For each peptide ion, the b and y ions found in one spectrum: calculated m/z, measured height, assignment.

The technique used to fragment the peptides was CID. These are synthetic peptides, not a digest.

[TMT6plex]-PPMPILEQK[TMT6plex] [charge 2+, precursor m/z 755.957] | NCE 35
327.223 20 b(1)
376.276 210 y(1)
424.276 20 b(2)
478.803 10 y(6)^2
504.334 420 y(2)
555.316 430 b(3)
592.849 30 y(8)^2
633.377 230 y(3)
652.369 40 b(4)
746.461 190 y(4)
765.453 160 b(5)
859.545 50 y(5)
878.537 190 b(6)
956.598 999 y(6)
1007.580 460 b(7)
1087.638 100 y(7)
1135.638 180 b(8)
1184.691 679 y(8)

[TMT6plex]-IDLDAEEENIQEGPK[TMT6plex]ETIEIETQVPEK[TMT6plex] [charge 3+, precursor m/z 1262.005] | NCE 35
376.276 100 y(1)
458.281 220 b(2)
505.318 40 y(2)
571.365 60 b(3)
602.371 999 y(3)
686.392 529 b(4)
701.440 210 y(4)
757.429 80 b(5)
758.427 30 y(11)^2
829.498 70 y(5)
886.472 140 b(6)
930.546 200 y(6)
1001.577 10 y(13)^2
1015.515 160 b(7)
1050.104 170 y(14)^2
1059.588 130 y(7)
1070.562 170 b(15)^2
1078.614 589 y(15)^2
1135.084 140 b(16)^2
1143.136 190 y(16)^2
1144.557 200 b(8)
1172.672 170 y(8)
1185.607 120 b(17)^2
1207.165 130 y(17)^2
1242.150 150 b(18)^2
1301.715 110 y(9)
1306.671 400 b(19)^2
1320.729 180 y(19)^2
1363.213 130 b(20)^2
1371.684 180 b(10)
1385.250 90 y(20)^2
1414.799 70 y(10)
1427.734 400 b(21)^2
1449.771 110 y(21)^2
1478.258 70 b(22)^2
1499.743 140 b(11)
1514.292 50 y(22)^2
1515.847 110 y(11)
1542.287 529 b(23)^2
1549.811 400 y(23)^2
1591.821 949 b(24)^2
1607.324 90 y(24)^2
1628.785 260 b(12)
1640.348 20 b(25)^2
1644.889 40 y(12)
1663.866 210 y(25)^2
1685.807 90 b(13)
1704.869 30 b(26)^2
1721.380 100 y(26)^2

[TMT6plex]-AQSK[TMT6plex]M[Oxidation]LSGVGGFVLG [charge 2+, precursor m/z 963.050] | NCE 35
610.857 24 b(7)^2
639.368 49 b(8)^2
688.902 195 b(9)^2
717.413 97 b(10)^2
745.924 146 b(11)^2
792.425 49 y(9)
819.458 414 b(12)^2
868.992 999 b(13)^2
873.556 73 b(4)
905.509 24 y(10)
925.534 779 b(14)^2
1133.675 49 b(6)
1220.707 49 b(7)
1376.797 49 b(9)

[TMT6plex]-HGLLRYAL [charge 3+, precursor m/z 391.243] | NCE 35
132.102 60 y(1)
184.118 80 b(1)^2
203.139 20 y(2)
212.629 50 b(2)^2
269.171 110 b(3)^2
318.197 20 y(5)^2
325.713 50 b(4)^2
366.202 20 y(3)
367.229 130 b(1)
374.739 10 y(6)^2
403.250 10 y(7)^2
403.764 110 b(5)^2
424.251 180 b(2)
485.295 120 b(6)^2
520.814 999 b(7)^2
522.303 310 y(4)
537.335 80 b(3)
635.388 330 y(5)
748.472 20 y(6)
805.493 20 y(7)

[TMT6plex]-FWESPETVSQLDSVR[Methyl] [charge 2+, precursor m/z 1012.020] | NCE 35
375.235 400 y(3)
377.239 360 b(1)
409.722 10 y(7)^2
490.262 50 y(4)
563.318 310 b(2)
603.346 40 y(5)
622.828 10 y(11)^2
666.344 20 y(12)^2
692.361 999 b(3)
731.405 40 y(6)
779.393 739 b(4)
818.437 260 y(7)
876.445 30 b(5)
917.505 100 y(8)
1005.488 20 b(6)
1018.553 140 y(9)
1106.536 170 b(7)
1147.595 60 y(10)
1205.604 280 b(8)
1244.648 799 y(11)
1292.636 70 b(9)
1331.680 779 y(12)
1420.695 60 b(10)
1460.723 250 y(13)
1533.779 60 b(11)
1646.802 270 y(14)
1648.806 470 b(12)
1735.838 30 b(13)
1834.906 40 b(14)

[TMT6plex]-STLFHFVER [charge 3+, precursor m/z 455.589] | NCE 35
175.119 90 y(1)
304.162 60 y(2)
344.182 619 y(5)^2
403.230 370 y(3)
408.234 659 b(5)^2
418.250 190 b(2)
481.768 200 b(6)^2
524.782 20 y(8)^2
531.334 430 b(3)
550.298 999 y(4)
595.824 180 b(8)^2
678.402 899 b(4)
687.357 190 y(5)
815.461 30 b(5)
834.426 20 y(6)